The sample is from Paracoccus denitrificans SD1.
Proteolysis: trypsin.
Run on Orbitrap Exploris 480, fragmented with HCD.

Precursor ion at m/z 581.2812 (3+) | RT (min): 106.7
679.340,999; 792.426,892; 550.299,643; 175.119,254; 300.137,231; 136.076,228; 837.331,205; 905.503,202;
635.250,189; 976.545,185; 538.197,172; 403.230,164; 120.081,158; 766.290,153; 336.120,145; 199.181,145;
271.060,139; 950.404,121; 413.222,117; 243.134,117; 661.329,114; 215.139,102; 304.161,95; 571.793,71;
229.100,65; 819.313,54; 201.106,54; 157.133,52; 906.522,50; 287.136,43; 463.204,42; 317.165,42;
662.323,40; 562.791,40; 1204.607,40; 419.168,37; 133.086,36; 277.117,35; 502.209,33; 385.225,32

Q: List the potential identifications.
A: YGDMAPMAIIEFVER, 0.99

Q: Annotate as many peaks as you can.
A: 175.12 = y1; 304.16 = y2; 403.23 = y3; 550.30 = y4; 679.34 = y5; 792.43 = y6; 905.50 = y7; 976.55 = y8; 336.12 = b3; 538.20 = b5; 635.25 = b6; 766.29 = b7; 837.33 = b8; 950.40 = b9; 287.14 = y2-NH3; 661.33 = y5-H2O; 819.31 = b8-H2O; 201.11 = int PM-CO; 215.14 = int IE-CO; 229.10 = int PM; 243.13 = int IE; 277.12 = int EF; 300.14 = int MAP; 413.22 = int PMAI; 120.08 = imm. F; 136.08 = imm. Y

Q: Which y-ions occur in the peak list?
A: y1, y2, y3, y4, y5, y6, y7 and y8.

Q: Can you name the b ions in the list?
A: b3, b5, b6, b7, b8 and b9.